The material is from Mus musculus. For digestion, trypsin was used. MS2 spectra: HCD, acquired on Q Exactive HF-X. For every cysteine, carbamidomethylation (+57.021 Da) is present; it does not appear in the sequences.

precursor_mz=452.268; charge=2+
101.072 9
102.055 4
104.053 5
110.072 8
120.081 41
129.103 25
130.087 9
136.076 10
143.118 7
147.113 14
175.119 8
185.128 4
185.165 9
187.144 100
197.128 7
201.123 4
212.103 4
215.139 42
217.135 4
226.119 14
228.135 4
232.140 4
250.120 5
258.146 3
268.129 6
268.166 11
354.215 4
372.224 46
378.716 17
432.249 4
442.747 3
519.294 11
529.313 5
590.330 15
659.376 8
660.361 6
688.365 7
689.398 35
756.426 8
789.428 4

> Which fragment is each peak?
y1 +K 147.113, y3 +PQ 372.224, y4 +F 519.294, y5 +A 590.330, y6 +V 689.398, b2 +TL 215.139, y1-H2O 129.103, y1-NH3 130.087, y2-NH3 258.146, y3-H2O 354.215, b2-H2O 197.128, a2 187.144, PQ internal 226.119, immonium Q 101.072, immonium F 120.081

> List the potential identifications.
* TLVAFPQK (confidence 0.99)

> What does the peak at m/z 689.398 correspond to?
Peak m/z 689.398 -> y6: the last 6 residues (VAFPQK), charge 1+.

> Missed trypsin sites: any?
Count: 0.

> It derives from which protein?
NADH dehydrogenase (Ubiquinone) flavoprotein 3 (Ndufv3, Q91WP8), residues 120 to 127.